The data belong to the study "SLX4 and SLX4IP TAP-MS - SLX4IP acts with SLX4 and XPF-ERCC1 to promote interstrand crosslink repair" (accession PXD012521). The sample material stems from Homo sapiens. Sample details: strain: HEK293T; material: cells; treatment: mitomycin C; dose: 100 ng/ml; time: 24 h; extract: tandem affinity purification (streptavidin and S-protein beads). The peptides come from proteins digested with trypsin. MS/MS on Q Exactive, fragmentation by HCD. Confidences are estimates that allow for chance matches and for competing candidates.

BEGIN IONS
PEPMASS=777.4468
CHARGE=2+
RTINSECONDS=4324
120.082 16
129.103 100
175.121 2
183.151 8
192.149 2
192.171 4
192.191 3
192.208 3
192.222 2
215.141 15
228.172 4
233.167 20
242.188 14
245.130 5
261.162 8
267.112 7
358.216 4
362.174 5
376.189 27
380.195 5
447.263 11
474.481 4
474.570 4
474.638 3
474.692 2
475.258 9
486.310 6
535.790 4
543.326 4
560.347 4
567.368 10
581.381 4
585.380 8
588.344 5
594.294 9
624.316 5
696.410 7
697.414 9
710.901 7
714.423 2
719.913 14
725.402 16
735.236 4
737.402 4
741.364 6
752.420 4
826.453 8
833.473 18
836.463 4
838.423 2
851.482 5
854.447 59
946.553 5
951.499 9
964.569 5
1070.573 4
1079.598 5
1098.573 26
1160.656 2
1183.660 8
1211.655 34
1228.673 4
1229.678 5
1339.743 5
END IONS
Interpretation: LFDVLHEPFLKVP 99%
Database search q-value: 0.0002
Protein: DNA excision repair protein ERCC-1 (ERCC1, P07992)
Residues: 285-297
Precursor neutral mass: 1552.879 Da
Residues the ladder does not order: L1-F2
Fragment matches: imm. F (120.082), y2 (215.141), internal-KV (228.172), a2 (233.167), internal-LK (242.188), internal-PF (245.130), b2 (261.162), internal-HE (267.112), internal-PFL (358.216), internal-FDV (362.174), b3 (376.189), internal-LHE (380.195), a4 (447.263), b4 (475.258), internal-PFLK (486.310), a5 (560.347), internal-PFLKV (585.380), b5 (588.344), b12-H2O++ (710.901), b12++ (719.913), b6 (725.402), a7 (826.453), b7 (854.447), b8 (951.499), a9 (1070.573), b9 (1098.573), a10 (1183.660), b10 (1211.655), b11 (1339.743)